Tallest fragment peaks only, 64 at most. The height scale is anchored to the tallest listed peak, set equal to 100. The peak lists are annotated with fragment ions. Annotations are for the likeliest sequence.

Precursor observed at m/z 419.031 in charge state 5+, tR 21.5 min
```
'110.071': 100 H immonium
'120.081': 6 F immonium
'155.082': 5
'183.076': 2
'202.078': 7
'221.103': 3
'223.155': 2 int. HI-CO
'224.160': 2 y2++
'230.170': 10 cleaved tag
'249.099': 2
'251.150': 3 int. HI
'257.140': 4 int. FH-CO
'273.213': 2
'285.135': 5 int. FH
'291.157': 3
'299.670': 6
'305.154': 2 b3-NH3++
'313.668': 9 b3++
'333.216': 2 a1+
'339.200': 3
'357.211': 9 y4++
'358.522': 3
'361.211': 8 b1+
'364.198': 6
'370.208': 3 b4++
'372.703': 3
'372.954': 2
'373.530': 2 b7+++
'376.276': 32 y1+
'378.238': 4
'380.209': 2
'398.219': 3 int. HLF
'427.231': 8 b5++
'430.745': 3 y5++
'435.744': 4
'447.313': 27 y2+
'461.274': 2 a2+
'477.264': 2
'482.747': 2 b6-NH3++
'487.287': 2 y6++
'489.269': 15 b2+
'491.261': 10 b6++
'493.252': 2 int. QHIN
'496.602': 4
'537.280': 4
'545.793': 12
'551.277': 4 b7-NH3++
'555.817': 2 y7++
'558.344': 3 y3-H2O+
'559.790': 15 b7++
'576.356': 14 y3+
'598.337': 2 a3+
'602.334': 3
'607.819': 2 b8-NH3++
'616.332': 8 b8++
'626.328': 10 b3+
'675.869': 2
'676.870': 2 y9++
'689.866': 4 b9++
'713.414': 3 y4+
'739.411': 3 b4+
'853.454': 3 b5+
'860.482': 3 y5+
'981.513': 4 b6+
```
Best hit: [TMT6plex]-MQHINQHLFHEAK[TMT6plex]
ID confidence: near certain, 99%
Close rivals: none
Modifications: a TMT 6/10/11-plex tag on the N-terminus and a TMT 6/10/11-plex tag on K13; Chemical formula: C88[13C]8H149N25[15N]2O23S; Monoisotopic mass: 2090.1249 Da; Explained intensity: 81%; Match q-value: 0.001; Neutral mass: 2090.119 Da

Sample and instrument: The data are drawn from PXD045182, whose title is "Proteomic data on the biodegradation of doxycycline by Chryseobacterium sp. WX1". The sample originates from Chryseobacterium sp. P567. Conditions of this sample: strain: WX1; material: cells; time: 24 h; medium: doxycycline degradation medium. Enzymatic digestion was performed using trypsin. How were the spectra acquired? On Orbitrap Exploris 480, using HCD.